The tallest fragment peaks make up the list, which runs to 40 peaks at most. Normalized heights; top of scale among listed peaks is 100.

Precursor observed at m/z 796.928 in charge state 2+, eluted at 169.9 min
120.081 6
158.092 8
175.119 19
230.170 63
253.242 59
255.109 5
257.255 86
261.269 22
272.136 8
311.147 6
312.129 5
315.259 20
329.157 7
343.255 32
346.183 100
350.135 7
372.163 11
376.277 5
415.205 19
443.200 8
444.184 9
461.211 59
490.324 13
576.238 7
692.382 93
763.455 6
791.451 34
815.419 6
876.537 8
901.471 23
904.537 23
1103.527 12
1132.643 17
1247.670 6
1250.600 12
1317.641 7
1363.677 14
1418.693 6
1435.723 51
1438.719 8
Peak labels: y1 175.12 | y3 346.18 | y4 461.21 | y5 576.24 | y8 901.47 | y10 1103.53 | y11 1250.60 | b1 343.26 | b2 490.32 | b4 692.38 | b5 791.45 | b6 904.54 | b8 1132.64 | b9 1247.67 | y1-17 158.09 | y2-17 272.14 | y3-17 329.16 | y4-18 443.20 | y4-17 444.18 | a1 315.26 | a5 763.46 | a6 876.54 | int FSD 350.14 | immonium F 120.08 | cleaved tag 230.17
Interpretation: (tmt)-LFSDVLIDN(deam)GNR - near certain
Formula: C67[13C]4H114N17[15N]O23; Monoisotopic mass: 1591.8409 Da; Intensity explained: 66%; Backbone bonds with an ion: 9 of 11; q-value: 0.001; Residues whose order the peaks leave open: S3-D4, G10-N11

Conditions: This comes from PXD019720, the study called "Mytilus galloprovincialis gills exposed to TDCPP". Sample: Mytilus galloprovincialis. Recorded for this sample: run type: fraction series; material: gills; mixed conditions: control, solvent control (acetone) and TDCPP 10 µg/L at 7 and 28 days; extract: high pH reversed-phase peptide fraction; fraction: fraction 4. Enzyme: trypsin. The data come from LTQ Orbitrap Elite.